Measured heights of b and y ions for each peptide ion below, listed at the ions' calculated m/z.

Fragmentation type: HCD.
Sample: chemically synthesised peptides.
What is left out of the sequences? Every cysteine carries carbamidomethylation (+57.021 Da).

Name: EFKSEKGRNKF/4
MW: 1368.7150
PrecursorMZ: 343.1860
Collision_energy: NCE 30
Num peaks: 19
166.086 594 y1
294.181 54 y2
311.177 540 y5(2+)
321.507 13 b8(3+)
322.510 364 y8(3+)
365.209 189 y9(3+)
375.224 648 y6(2+)
402.219 999 b10(3+)
405.213 95 b3
408.224 122 y3
414.231 162 y10(3+)
439.746 135 y7(2+)
481.756 40 b8(2+)
483.262 756 y8(2+)
538.778 257 b9(2+)
547.309 257 y9(2+)
621.347 364 y5
749.442 108 y6
965.516 27 y8

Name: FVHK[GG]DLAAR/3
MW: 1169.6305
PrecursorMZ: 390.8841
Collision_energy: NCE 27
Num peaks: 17
159.100 30 y3(2+)
175.119 200 y1
215.642 40 y4(2+)
246.156 370 y2
247.144 120 b2
317.193 999 y3
371.188 40 b5(2+)
384.203 230 b3
394.225 60 y6(2+)
427.730 20 b6(2+)
430.277 390 y4
462.754 649 y7(2+)
463.248 280 b7(2+)
512.288 220 y8(2+)
545.304 300 y5
741.368 30 b5
787.442 90 y6

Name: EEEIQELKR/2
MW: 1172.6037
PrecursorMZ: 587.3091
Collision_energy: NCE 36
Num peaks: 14
175.119 340 y1
259.092 250 b2
303.214 140 y2
337.203 40 y5(2+)
388.135 170 b3
393.745 90 y6(2+)
416.298 270 y3
458.267 40 y7(2+)
522.788 30 y8(2+)
545.341 450 y4
673.399 999 y5
786.483 420 y6
915.526 420 y7
1044.568 40 y8

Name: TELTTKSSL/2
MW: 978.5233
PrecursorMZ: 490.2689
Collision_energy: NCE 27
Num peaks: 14
132.102 50 y1
219.134 30 y2
231.098 999 b2
318.682 10 y6(2+)
344.182 90 b3
375.224 30 y7(2+)
434.261 110 y4
445.229 30 b4
535.309 230 y5
636.356 480 y6
749.440 699 y7
761.404 20 b7
848.436 20 b8
878.483 30 y8

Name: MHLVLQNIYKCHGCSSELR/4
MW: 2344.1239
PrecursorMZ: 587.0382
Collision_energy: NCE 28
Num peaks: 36
175.119 70 y1
269.107 839 b2
288.203 240 y2
361.705 40 b6(2+)
382.191 300 b3
418.726 80 b7(2+)
466.208 40 y11(3+)
481.259 200 b4
504.278 110 y4
532.271 20 b13(3+)
541.917 40 y13(3+)
553.229 170 y9(2+)
584.603 80 y14(3+)
585.614 20 b14(3+)
591.310 160 y5
594.343 220 b5
617.277 260 y10(2+)
622.298 280 y15(3+)
655.321 270 y16(3+)
686.650 40 b17(3+)
693.015 939 y17(3+)
698.808 999 y11(2+)
722.402 150 b6
738.702 220 y18(3+)
751.340 110 y6
755.350 240 y12(2+)
769.392 20 b12(2+)
808.362 210 y7
812.372 380 y13(2+)
836.445 250 b7
876.401 110 y14(2+)
932.943 220 y15(2+)
945.421 80 y8
949.529 20 b8
982.477 60 y16(2+)
1105.451 70 y9

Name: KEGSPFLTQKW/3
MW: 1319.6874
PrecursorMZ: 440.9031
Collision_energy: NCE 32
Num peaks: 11
205.097 135 y1
258.145 79 b2
281.653 112 y4(2+)
333.192 786 y2
402.198 875 b4
461.251 157 y3
499.251 550 b5
562.298 595 y4
646.320 999 b6
675.382 281 y5
759.404 79 b7